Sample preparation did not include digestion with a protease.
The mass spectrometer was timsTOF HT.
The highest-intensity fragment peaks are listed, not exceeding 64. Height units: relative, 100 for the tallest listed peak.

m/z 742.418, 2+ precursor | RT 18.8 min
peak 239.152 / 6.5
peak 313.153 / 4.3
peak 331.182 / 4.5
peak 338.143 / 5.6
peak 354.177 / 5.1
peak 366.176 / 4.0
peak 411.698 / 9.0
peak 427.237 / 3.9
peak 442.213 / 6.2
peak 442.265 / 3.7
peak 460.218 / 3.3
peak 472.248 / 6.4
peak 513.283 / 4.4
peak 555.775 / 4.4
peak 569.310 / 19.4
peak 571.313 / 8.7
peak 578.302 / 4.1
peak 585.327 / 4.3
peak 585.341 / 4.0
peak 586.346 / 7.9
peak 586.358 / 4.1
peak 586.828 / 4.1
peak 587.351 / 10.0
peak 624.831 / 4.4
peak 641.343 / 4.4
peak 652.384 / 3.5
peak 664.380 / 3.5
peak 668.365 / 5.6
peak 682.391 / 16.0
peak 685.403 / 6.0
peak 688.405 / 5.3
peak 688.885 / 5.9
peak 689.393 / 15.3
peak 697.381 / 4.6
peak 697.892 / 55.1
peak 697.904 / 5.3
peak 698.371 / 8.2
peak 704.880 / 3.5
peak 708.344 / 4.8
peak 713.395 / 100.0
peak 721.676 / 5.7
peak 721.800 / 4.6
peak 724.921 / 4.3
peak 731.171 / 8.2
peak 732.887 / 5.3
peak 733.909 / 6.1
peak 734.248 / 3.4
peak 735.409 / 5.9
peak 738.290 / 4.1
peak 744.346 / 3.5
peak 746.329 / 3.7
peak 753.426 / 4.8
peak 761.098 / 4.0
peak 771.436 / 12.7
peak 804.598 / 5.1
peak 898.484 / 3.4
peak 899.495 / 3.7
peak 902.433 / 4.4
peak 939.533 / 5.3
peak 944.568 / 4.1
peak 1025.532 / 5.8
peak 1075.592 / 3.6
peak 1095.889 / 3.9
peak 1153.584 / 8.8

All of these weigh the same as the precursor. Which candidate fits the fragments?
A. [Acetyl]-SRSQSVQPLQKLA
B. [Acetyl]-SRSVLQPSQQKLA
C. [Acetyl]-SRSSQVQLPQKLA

Choice B ([Acetyl]-SRSVLQPSQQKLA). A count of matched b and y ions gives 4 for A, 10 for B and 5 for C.

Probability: 0.99
Peak identities: y5 = 587.351 | y7 = 771.436 | y8 = 899.495 | b4 = 472.248 | b5 = 585.341 | b6 = 713.395 | b9 = 1025.532 | b10 = 1153.584 | b11 2+ = 641.343 | b12 2+ = 697.892 | y4-NH3 = 442.265 | y7-H2O = 753.426 | b12-H2O 2+ = 688.885 | a6 = 685.403 | parent-NH3 2+ = 733.909 | int(QPS) = 313.153 | int(PSQQKL) = 682.391